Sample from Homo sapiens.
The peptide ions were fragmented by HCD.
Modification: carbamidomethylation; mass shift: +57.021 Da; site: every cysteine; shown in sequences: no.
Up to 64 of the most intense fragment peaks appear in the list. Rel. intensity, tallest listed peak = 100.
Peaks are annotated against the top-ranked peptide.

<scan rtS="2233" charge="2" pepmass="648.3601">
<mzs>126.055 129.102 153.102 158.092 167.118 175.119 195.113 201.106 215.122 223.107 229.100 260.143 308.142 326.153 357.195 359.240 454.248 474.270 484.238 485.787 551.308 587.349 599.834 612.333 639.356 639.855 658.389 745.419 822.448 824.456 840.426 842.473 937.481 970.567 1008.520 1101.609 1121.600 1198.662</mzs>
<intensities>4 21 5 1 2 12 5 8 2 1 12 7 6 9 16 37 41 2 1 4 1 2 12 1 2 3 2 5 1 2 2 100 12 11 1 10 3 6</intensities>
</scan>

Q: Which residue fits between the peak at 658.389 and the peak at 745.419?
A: The gap is 87.030, which matches serine (S), residue mass 87.032.

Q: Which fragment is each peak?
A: y1 +R 175.119, y3 +AI 359.240, y4 +D 474.270, y5 +L 587.349, y6 +A 658.389, y7 +S 745.419, y8 +P 842.473, y9 +K 970.567, y9^2 485.787, y10 +M 1101.609, y11 +P 1198.662, y11^2 599.834, b2 +PP 195.113, b3 +M 326.153, b4 +K 454.248, b8 822.448, b9 +D 937.481, b10 +A 1008.520, b11 +I 1121.600, y1-NH3 158.092, y8-H2O 824.456, b3-H2O 308.142, a2 167.118, precursor-H2O^2 639.356, int PM-CO 201.106, int PM 229.100, int MK 260.143, int PMK 357.195, int PSALD 484.238, precursor-H2O^2 M+1 639.855

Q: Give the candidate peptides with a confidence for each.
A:
1) PPMKPSALDAIR	0.99

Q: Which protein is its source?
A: Reticulon-1 (RTN1, Q16799), residues 488 to 499.